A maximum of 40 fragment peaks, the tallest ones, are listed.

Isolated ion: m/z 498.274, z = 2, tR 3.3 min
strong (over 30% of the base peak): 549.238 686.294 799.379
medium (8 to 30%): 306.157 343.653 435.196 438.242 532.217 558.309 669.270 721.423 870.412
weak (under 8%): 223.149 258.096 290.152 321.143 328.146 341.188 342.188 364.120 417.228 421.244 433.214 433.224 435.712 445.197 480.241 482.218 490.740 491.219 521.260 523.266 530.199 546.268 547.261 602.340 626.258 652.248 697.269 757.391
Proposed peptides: {"HHAVIPHGK": 0.30}
Observed mass: 994.533 Da
Fragment matches: 341.19 (y3+) | 438.24 (y4+) | 721.42 (y7+) | 558.31 (b5+) | 421.24 (y8-NH3++) | 328.15 (b3-H2O+)

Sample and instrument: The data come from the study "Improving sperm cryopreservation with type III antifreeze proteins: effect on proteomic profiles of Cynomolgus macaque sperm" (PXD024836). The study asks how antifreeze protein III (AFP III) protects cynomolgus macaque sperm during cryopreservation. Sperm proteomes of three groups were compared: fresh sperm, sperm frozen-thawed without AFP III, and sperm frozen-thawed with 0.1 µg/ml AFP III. Sample details: organism: Macaca fascicularis; material: sperm. Cleavage enzyme: trypsin. Run on timsTOF Pro.